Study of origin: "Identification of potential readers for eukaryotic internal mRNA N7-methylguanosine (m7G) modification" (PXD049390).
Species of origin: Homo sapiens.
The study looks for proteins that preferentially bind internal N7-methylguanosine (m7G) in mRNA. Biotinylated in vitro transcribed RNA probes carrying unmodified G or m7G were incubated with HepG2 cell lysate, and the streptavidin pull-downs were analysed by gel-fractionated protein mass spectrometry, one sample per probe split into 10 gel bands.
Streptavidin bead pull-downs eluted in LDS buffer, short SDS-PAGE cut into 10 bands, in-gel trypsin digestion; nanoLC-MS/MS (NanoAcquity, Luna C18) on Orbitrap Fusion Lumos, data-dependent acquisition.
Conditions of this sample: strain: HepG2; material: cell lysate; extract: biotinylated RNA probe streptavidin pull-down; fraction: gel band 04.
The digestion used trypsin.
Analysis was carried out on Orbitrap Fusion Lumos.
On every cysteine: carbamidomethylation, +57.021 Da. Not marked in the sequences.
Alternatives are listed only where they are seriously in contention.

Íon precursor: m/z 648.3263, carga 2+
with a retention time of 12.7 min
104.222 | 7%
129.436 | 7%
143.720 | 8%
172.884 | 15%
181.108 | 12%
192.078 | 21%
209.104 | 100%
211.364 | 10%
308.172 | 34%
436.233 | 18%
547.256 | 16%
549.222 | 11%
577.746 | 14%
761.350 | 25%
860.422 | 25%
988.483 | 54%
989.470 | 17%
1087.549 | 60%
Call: AHPSPGMDSRIK
Conf.: tentative
Fragment matches: b2 at 209.104, y10 at 1087.549, b6 at 547.256, a2 at 181.108